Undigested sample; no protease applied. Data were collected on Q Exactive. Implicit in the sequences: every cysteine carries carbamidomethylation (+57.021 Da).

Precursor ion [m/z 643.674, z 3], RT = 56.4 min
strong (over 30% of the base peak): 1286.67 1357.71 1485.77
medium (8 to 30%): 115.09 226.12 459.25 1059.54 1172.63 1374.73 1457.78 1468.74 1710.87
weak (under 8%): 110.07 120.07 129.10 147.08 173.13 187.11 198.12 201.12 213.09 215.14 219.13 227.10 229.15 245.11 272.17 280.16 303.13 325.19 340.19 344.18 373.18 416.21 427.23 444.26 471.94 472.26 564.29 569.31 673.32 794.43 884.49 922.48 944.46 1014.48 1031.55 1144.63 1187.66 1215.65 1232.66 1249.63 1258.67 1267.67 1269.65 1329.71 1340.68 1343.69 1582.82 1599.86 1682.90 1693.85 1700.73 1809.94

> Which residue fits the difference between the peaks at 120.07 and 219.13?
The two peaks differ by 99.06; this matches valine (V), residue mass 99.07.

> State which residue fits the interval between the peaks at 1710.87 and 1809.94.
The observed gap, 99.07, agrees with the residue mass of valine (V), 99.07.

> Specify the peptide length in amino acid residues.
Residue count: 18.

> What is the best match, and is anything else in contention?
{"AAGVRNPQQHLNAQPQVT": "99%"}

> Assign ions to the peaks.
120.07 y1, 219.13 y2, 569.31 b6, 794.43 b8, 922.48 b9, 1059.54 b10, 1172.63 b11, 1286.67 b12, 1357.71 b13, 1485.77 b14, 1582.82 b15, 1710.87 b16, 1809.94 b17, 201.12 y2-18, 1269.65 b12-17, 1340.68 b13-17, 1468.74 b14-17, 1693.85 b16-17, 115.09 a2, 1031.55 a10, 1144.63 a11, 1258.67 a12, 1329.71 a13, 198.12 int. PQ-28, 226.12 int. PQ, 325.19 int. PQV, 427.23 int. LNAQ, 110.07 imm(H)

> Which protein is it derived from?
Polyadenylate-binding protein 1 (Pabpc1, P29341), residues 514 to 531.

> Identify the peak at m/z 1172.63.
At m/z 1172.63: b11, corresponding to the first 11 residues (AAGVRNPQQHL), charge 1+.